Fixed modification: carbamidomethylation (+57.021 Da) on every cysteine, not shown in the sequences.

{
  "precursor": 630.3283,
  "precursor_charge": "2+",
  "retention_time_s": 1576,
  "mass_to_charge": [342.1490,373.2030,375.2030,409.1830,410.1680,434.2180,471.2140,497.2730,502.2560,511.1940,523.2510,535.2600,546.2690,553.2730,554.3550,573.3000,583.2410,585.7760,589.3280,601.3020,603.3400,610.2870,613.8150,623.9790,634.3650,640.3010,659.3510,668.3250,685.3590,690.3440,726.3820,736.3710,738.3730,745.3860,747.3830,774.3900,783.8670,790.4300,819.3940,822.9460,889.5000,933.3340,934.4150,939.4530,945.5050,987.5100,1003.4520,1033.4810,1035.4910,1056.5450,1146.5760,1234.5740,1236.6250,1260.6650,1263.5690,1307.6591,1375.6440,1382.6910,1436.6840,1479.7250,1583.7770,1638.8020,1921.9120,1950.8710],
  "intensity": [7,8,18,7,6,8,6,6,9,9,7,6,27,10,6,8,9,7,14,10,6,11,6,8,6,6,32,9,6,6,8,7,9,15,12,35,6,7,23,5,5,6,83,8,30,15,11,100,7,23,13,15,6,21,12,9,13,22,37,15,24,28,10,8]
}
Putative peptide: LLVCDLGNPMK
Confidence: 0.99
PTMs: only the fixed ones
Chemical formula: C54H94N14O16S2
Precursor error: +0.5 ppm
Intensity explained: 34%
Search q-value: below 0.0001
Protein match: Integrin alpha-5 (ITGA5, P08648)
Measured neutral mass: 1258.642 Da
Residues whose order the peaks leave open: G7-N8, P9-K11
Ion assignments:
375.2030: y3
546.2690: y5
601.3020: b5
659.3510: y6
774.3900: y7
934.4150: y8
1033.4810: y9
1146.5760: y10

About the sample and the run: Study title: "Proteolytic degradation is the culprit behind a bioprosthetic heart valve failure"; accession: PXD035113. The origin of the sample is Homo sapiens. Leaflet tissue homogenised in T-PER with protease inhibitors, acetone precipitation, urea, DTT/iodoacetamide, trypsin digestion, C18 ZipTip desalting; nanoUHPLC C18 (Bruker Fifteen column), timsTOF Pro DDA-PASEF, positive mode. Protease for the digest: trypsin.